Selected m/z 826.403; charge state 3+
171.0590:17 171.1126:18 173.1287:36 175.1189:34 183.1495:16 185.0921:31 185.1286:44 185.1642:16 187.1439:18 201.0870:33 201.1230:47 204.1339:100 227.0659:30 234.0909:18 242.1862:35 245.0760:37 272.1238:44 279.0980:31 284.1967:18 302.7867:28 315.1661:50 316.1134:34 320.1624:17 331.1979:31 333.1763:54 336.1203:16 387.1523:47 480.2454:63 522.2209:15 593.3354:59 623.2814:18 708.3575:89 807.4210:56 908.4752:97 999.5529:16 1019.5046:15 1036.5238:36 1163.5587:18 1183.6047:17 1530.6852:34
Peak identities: 204.1339 y2+ | 333.1763 y3+ | 480.2454 y4+ | 593.3354 y5+ | 708.3575 y6+ | 807.4210 y7+ | 908.4752 y8+ | 1036.5238 y9+ | 1183.6047 y10+ | 272.1238 b3+ | 387.1523 b4+ | 1163.5587 b11+ | 315.1661 y3-H2O+ | 1019.5046 y9-NH3+ | 173.1287 internal TV-CO | 201.0870 internal AE | 201.1230 internal TV | 227.0659 internal ED-H2O | 242.1862 internal IK | 245.0760 internal ED | 279.0980 internal DY | 316.1134 internal AED | 320.1624 internal YGV | 336.1203 internal DYG
Interpretation: AAEDYGVIKTDMFQTVDLFEGK, 0.99
Modified residues: none | Backbone bonds with an ion: 12 of 21 | Residues whose order the peaks leave open: A1-E3, Y5-D11, G21-K22

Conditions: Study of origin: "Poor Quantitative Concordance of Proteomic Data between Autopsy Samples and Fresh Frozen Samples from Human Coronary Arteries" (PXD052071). Species of origin: Homo sapiens. Protease: trypsin. The peptide ions were fragmented by HCD; the mass spectrometer was Q Exactive HF.